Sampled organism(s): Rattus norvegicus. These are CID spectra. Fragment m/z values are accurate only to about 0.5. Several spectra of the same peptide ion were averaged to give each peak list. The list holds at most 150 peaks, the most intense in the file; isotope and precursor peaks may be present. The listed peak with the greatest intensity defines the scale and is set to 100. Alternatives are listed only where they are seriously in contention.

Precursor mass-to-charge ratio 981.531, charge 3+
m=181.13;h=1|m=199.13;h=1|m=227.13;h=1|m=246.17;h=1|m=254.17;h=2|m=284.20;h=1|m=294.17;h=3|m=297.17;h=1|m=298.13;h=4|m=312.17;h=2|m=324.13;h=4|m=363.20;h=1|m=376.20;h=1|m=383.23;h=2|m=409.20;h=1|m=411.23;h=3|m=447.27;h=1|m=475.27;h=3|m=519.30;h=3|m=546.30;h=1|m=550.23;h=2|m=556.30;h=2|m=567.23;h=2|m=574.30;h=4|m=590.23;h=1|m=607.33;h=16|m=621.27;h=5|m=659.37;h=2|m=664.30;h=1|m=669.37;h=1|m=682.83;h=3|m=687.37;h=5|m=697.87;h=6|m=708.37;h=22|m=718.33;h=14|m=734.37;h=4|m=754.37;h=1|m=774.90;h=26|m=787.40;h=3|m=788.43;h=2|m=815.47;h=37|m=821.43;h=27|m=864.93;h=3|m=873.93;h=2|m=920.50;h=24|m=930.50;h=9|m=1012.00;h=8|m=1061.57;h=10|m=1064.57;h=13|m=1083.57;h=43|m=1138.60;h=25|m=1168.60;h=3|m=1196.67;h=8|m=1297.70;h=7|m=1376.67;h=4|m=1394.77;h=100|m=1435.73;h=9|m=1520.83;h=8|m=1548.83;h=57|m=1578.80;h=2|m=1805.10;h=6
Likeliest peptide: RPPPAPAQPPEPEALPTIYVITPTYAR
Certainty: 0.99
Alternatives: -
Mods: none; Formula: C137H212N34O38; Matched intensity: 90%
Assigned peaks:
  246.17 y2
  409.20 y3
  607.33 y5
  708.37 y6
  821.43 y7
  411.23 y7²⁺
  920.50 y8
  1083.57 y9
  1196.67 y10
  1297.70 y11
  1394.77 y12
  697.87 y12²⁺
  1578.80 y14
  1805.10 y16
  1064.57 y19²⁺
  254.17 b2
  519.30 b5
  687.37 b7
  815.47 b8
  1138.60 b11
  682.83 b13²⁺
  1435.73 b14
  718.33 b14²⁺
  1548.83 b15
  774.90 b15²⁺
  873.93 b17²⁺
  930.50 b18²⁺
  1012.00 b19²⁺
  1061.57 b20²⁺
  1168.60 b22²⁺
  1376.67 y12-H2O
  864.93 b17-H2O²⁺
  787.40 a8
  1520.83 a15